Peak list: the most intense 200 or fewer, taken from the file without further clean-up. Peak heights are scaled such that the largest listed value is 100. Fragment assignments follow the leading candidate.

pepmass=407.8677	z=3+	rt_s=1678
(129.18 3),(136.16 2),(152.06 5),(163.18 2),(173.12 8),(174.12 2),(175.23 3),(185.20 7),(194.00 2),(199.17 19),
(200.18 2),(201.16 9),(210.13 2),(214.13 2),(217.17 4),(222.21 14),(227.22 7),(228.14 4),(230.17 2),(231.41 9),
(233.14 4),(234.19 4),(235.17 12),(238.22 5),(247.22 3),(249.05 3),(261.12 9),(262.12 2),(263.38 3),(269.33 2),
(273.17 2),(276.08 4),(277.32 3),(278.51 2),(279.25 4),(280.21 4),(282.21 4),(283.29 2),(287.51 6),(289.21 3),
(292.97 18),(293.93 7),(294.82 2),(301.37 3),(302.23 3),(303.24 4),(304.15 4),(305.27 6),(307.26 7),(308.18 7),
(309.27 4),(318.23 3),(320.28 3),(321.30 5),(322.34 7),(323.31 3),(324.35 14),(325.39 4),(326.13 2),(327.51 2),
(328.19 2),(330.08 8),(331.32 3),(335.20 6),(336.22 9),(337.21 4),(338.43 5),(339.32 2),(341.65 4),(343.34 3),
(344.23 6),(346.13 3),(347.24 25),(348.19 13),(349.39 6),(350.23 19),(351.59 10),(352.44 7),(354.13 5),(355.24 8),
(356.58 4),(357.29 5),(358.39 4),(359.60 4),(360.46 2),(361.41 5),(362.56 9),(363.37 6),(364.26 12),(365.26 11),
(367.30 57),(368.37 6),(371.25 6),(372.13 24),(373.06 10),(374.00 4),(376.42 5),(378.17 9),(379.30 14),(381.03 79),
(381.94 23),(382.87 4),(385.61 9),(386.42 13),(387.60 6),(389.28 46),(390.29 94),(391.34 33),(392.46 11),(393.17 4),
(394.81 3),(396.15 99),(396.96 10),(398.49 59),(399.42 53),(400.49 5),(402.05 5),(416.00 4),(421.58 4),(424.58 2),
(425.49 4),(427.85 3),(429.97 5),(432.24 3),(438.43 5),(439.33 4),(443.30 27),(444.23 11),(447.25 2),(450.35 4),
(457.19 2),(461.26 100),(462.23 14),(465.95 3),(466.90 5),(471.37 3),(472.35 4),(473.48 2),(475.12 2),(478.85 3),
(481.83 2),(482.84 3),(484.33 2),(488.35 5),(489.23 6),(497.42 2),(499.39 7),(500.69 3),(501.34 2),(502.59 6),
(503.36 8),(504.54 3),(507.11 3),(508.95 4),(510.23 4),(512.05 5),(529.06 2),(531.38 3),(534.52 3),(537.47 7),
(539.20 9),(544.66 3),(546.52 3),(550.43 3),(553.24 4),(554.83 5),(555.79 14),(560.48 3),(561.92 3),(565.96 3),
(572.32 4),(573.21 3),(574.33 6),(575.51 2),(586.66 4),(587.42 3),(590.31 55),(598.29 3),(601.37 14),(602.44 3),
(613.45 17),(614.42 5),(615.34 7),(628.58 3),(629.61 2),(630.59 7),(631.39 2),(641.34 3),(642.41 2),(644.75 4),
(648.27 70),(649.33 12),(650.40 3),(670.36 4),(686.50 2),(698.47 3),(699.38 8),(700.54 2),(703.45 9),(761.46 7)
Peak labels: y3 +TAR at 347.24, y4 +N at 461.26, y4^2+ at 231.41, b2 +M[Oxidation]L at 261.12, b6 at 648.27, b7^2+ +I at 381.03, y4-18 at 443.30, y4-18 M+1 at 444.23, y4 M+1 at 462.23, b6 M+1 at 649.33
Top hit: M[Oxidation]LTGDNINTAR, 99%
Modifications: oxidation on M1
Monoisotopic mass: 1220.5819 Da
Mass error: -0.5 ppm

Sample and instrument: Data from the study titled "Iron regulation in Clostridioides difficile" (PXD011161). organism=Clostridioides difficile 050-P50-2011. Sample conditions: material: cells (cytoplasmic proteome); genotype: wild type; treatment: low iron; dose: 0.2 µM iron; time: exponential growth phase; medium: Clostridium difficile minimal medium (CDMM). Protease: trypsin. MS instrument: LTQ Orbitrap Elite | fragmentation: CID. Fragment masses are of low resolution, good to about 0.5 m/z.